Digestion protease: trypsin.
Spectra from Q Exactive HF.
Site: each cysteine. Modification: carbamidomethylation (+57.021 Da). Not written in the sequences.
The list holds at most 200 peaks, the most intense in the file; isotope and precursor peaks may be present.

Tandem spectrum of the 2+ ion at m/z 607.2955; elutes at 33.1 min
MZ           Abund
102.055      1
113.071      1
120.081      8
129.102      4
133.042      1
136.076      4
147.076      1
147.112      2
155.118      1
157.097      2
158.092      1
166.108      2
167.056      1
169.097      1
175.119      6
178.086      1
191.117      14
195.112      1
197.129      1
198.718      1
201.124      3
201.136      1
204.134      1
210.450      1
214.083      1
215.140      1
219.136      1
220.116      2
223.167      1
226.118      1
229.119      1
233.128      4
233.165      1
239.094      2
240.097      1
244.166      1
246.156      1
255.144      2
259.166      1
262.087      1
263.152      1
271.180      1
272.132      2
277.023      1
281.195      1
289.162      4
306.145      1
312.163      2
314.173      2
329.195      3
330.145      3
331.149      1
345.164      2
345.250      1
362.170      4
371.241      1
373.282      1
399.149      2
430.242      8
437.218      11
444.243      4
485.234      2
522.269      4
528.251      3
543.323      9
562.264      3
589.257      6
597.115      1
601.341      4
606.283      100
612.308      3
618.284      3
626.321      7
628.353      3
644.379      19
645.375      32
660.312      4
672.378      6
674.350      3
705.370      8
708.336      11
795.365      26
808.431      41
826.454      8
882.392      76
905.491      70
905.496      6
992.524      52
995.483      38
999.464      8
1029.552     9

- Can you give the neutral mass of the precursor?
  1212.576 Da; that is (m/z − 1.00728) times 2.

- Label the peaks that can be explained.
  882.392: y8
995.483: y9
795.365: y7
191.117: a2
708.336: y6
120.081: Imm-F
175.119: y1
522.269: y4
246.156: y2
158.092: y1-NH3
102.055: Imm-E

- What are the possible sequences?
  - AFLSSGEFEAR (0.99)